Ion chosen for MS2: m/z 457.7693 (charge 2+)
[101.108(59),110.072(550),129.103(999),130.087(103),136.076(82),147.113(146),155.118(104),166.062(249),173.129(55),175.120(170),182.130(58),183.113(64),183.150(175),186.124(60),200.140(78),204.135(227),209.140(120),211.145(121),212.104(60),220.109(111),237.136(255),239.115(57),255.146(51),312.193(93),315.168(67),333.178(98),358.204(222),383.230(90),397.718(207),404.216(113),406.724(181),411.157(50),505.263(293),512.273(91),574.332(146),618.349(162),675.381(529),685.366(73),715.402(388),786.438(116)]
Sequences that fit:
1. KAPLTAEGK	99%
Precursor mass error: +0.8 ppm; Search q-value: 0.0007; Residues the ladder does not order: none
Explained peaks: 147.113 y1, 204.135 y2, 333.178 y3, 404.216 y4, 505.263 y5, 618.349 y6, 715.402 y7, 358.204 y7++, 786.438 y8, 200.140 b2, 129.103 y1-H2O, 130.087 y1-NH3, 186.124 y2-H2O, 315.168 y3-H2O, 182.130 b2-H2O, 183.113 b2-NH3, 101.108 a1, 312.193 PLT internal, 383.230 APLT internal, 512.273 PLTAE internal

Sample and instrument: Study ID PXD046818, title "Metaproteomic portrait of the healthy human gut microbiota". The sample: organism: human gut metagenome; material: feces; clinical group: healthy. The proteins had been digested by trypsin. Measured on orbitrap (HCD).